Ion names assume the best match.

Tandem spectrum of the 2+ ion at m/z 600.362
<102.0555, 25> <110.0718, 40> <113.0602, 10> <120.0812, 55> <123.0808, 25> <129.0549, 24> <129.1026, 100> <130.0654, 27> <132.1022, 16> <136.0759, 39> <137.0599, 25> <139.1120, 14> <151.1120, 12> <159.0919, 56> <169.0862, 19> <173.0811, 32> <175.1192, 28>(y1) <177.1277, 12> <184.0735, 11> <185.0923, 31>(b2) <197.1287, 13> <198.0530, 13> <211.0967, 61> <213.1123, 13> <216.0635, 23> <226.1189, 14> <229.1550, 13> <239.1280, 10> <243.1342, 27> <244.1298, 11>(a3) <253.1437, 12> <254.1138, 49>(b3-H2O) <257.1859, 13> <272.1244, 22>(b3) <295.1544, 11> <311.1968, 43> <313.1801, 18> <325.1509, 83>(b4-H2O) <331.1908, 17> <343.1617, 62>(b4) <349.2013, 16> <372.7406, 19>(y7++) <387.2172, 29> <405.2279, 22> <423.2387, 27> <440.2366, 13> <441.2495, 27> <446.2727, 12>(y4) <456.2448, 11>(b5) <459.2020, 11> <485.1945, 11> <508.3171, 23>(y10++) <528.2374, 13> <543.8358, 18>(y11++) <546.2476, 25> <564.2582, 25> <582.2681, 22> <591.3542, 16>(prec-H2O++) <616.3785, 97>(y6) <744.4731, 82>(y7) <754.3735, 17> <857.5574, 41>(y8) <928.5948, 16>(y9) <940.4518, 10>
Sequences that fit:
* (ac)-AASAIKGLSALR | 99%
Calculated monoisotopic mass: 1198.7034 Da; Share of listed intensity explained: 36%; Bond coverage: 8 of 11; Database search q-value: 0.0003; Source protein: SRA stem-loop-interacting RNA-binding protein, mitochondrial (Slirp, Q9D8T7); Location: 2-13; Order not fixed by the main ion series: G7-L8, S9-L11

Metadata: The biological source of the sample is Mus musculus. Sample conditions: material: brain; strain: C57BL/KS; genotype: Lepr db/+; health: lean control; time: age 15 weeks. Peptides analyzed as is, no protease digest. Fragmented using HCD.